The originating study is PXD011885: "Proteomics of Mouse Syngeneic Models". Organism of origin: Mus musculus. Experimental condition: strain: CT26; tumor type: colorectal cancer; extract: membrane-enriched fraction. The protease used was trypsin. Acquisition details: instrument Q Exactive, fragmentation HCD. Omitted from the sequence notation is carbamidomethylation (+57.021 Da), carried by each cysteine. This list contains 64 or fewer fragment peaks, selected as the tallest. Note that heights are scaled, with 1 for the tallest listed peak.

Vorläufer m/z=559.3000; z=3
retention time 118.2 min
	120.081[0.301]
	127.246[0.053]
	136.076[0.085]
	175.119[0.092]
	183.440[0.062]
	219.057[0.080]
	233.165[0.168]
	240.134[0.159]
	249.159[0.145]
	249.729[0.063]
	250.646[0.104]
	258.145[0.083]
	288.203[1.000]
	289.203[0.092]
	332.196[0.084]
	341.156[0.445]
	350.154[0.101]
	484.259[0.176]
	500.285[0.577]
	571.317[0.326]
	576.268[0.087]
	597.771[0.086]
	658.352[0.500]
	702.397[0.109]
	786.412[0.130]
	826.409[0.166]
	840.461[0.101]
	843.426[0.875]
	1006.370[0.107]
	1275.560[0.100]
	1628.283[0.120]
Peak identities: 120.081 -> Imm-F; 175.119 -> y_1; 240.134 -> b_3-18; 250.646 -> y_4^2; 258.145 -> b_3; 288.203 -> y_2; 332.196 -> internal AFI; 350.154 -> internal MAF; 484.259 -> b_5-18; 500.285 -> y_4; 571.317 -> y_5; 658.352 -> y_6; 786.412 -> y_7; 826.409 -> y_8-17; 843.426 -> y_8
Best hit: ASVIMAFIGQSAPDIR (confidence 0.99)
Mods: none
Elemental formula: C74H122N20O22S
Explained intensity: 71%
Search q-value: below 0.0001
Protein's organism: Mus musculus
Observed mass: 1674.878 Da